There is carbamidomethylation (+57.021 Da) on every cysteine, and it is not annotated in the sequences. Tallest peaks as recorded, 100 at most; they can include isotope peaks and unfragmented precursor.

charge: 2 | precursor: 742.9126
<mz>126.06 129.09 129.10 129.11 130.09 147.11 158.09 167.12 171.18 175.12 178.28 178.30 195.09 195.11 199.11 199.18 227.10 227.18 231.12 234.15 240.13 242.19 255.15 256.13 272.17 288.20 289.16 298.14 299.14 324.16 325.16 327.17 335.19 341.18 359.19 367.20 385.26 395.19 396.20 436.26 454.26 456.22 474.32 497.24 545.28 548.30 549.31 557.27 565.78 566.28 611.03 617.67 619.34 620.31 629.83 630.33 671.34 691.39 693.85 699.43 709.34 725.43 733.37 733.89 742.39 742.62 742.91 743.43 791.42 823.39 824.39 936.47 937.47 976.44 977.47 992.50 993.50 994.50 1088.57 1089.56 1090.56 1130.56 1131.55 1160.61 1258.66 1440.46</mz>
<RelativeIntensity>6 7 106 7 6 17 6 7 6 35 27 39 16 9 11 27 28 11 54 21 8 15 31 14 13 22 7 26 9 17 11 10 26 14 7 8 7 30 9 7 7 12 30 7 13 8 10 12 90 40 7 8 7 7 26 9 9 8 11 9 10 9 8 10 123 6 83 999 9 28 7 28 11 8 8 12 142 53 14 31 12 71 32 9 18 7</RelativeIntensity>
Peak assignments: 175.12 y1+ +R; 289.16 y2+ +N; 549.31 y4+ +FI; 709.34 y5+ +C; 823.39 y6+ +N; 936.47 y7+ +I; 993.50 y8+ +G; 1130.56 y9+ +H; 565.78 y9++; 1258.66 y10+ +K; 629.83 y10++; 227.18 b2+ +IL; 158.09 y1-NH3+; 557.27 y9-NH3++; 474.32 b4-H2O+; 199.18 a2+; 195.09 HG internal; 242.19 LK internal; 129.11 imm. R; 566.28 y9++ isotope; 630.33 y10++ isotope; 937.47 y7+ isotope; 994.50 y8+ isotope; 1131.55 y9+ isotope
Proposed sequence: ILKHGINCFINR
ID confidence: 0.99
Chemical formula: C66H109N21O16S
Explained intensity: 26%
Bonds covered: 9 of 11
Neutral mass: 1483.811 Da

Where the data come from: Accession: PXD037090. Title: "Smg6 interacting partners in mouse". Taxonomy: Mus musculus. Conditions of this sample: material: chromatoid body from testis; genotype: Smg6 germ-cell conditional knockout (Ngn3-Cre); extract: DDX4 immunoprecipitation (chromatoid body isolation). The enzyme used for digestion was trypsin. Note that the data were acquired on LTQ Orbitrap Elite with HCD fragmentation.